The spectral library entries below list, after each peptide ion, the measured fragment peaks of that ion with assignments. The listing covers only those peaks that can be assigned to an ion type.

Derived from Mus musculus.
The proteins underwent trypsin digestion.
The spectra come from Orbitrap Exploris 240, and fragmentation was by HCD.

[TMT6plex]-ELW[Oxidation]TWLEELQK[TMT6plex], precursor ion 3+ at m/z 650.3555
159.089=88% Imm-W;215.136=8% int. LE-CO;230.166=41% whole tag;231.094=4% int. EE-CO;241.078=6% int. EE-H2O;243.130=16% int. LE;244.153=3% y2-NH3++;259.088=8% int. EE;331.213=11% a1;359.207=72% b1
359.241=3% y1-NH3;372.171=5% int. LEE;376.270=63% y1;444.295=16% a2;472.289=100% b2;486.317=4% y2-H2O;487.301=29% y2-NH3;504.327=86% y2;617.409=46% y3;674.359=59% b3
728.439=9% y4-H2O;746.449=21% y4;747.409=14% a4;757.395=33% b4-H2O;775.405=71% b4;857.480=4% y5-H2O;875.490=24% y5;933.488=12% a5;943.468=14% b5-H2O;961.482=25% b5
988.571=10% y6;1203.605=5% b7
Reliability: 90%

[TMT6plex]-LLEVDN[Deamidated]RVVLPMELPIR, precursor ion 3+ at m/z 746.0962
112.085=10% Imm-R-NH3;158.090=8% y1-NH3;175.116=65% y1;183.146=32% int. LP-CO;201.103=8% int. PM-CO;211.141=19% int. LP;229.097=10% int. PM;230.167=55% whole tag;231.058=5% int. DN[Deamidated];243.130=5% int. LE
271.172=7% y2-NH3;272.131=7% int. N[Deamidated]R;315.254=18% a1;343.249=36% b1;358.138=23% int. PME;368.224=43% y3-NH3;385.250=21% y3;428.234=5% y7++;456.332=24% b2;471.220=11% int. LPME
481.306=9% y4-NH3;498.332=58% y4;535.798=19% b7++;557.378=9% a3;585.332=6% b8++;585.372=54% b3;627.372=10% y5;634.865=16% b9++;653.381=5% y11-NH3++;653.880=5% y11-NH3++ M+1
661.892=55% y11++;684.438=24% b4;691.404=26% b10++;719.404=100% y12++;739.931=7% b11++;740.431=8% b11++ M+1;758.409=10% y6;799.463=85% b5;805.450=15% b12++;826.450=10% y14++
838.436=6% y7-NH3;855.461=91% y7;869.970=44% b13++;870.471=52% b13++ M+1;890.973=4% y15++;891.468=5% y15++ M+1;914.488=23% b6;926.513=10% b14++;927.013=15% b14++ M+1;947.511=12% y16++
968.543=32% y8;1053.560=31% b7-NH3;1067.609=34% y9;1152.629=15% b8-NH3;1166.677=29% y10;1251.694=6% b9-NH3;1381.806=4% b10
Reliability: 99%

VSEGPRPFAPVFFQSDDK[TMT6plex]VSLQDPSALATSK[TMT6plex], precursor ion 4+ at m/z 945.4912
120.079=43% Imm-F;167.079=12% int. PS-H2O;185.089=8% int. PS;197.125=8% int. PV;230.167=42% whole tag;238.115=9% int. PSA-H2O;244.089=7% int. QD;256.125=16% int. PSA;282.104=7% int. DPS-H2O;300.114=5% int. DPS
344.192=5% int. PVF;376.270=65% y1;440.241=4% int. PSALA;463.301=52% y2;519.763=11% b10++;546.335=4% y3-H2O;564.347=100% y3;569.296=9% b11++;617.372=19% y4-H2O;626.318=8% b6
635.382=96% y4;675.340=8% int. SDDK[TMT6plex];748.464=40% y5;819.500=12% y6;906.528=9% y7;913.474=6% a9;941.468=39% b9;1003.581=25% y8;1109.590=13% a11;1117.556=19% b18++
1137.583=37% b11;1167.088=19% b19++;1201.599=16% b20-H2O++;1210.609=12% b20++;1256.660=13% a12;1258.641=5% b21-NH3++;1267.144=4% b21++;1284.649=25% b12;1331.181=18% b22++;1379.683=8% b23-H2O++
1388.686=34% b23++;1403.725=7% a13;1404.725=7% a13 M+1;1431.729=8% b13;1531.779=7% a14;1559.785=4% b14;1761.818=4% b16;1876.849=7% b17;1877.857=11% b17 M+1
Reliability: 99%